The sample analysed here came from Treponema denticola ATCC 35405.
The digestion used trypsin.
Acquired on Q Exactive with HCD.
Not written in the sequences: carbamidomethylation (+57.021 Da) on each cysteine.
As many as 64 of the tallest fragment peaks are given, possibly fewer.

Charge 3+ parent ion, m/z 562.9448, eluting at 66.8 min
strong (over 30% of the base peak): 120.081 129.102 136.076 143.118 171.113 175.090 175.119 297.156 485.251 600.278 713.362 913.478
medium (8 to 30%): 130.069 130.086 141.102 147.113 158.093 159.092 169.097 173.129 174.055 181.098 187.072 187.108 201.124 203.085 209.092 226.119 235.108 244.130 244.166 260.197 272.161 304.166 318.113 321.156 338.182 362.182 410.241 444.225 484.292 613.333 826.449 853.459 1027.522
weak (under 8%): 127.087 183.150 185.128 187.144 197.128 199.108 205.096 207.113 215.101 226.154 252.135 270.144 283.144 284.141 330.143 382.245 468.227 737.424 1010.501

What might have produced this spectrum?
MADVDKNSLIDFYR
Conf.: firm, 99%
Also possible: none

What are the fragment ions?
{"imm(F)": 120.081, "y_3": 485.251, "a_2": 175.090, "y_1": 175.119, "y_4": 600.278, "y_5": 713.362, "imm(Y)": 136.076, "y_7": 913.478, "y_8": 1027.522, "internal-DV-CO": 187.108, "internal-DK": 244.130, "b_2": 203.085, "b_3": 318.113, "y_2-NH3": 321.156, "y_1-NH3": 158.093, "y_6": 826.449, "internal-SL-CO": 173.129, "internal-SL": 201.124, "internal-AD": 187.072, "y_2": 338.182, "internal-DV": 215.101, "y_3-NH3": 468.227, "y_8-NH3": 1010.501}

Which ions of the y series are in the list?
y1, y2, y3, y4, y5, y6, y7 and y8.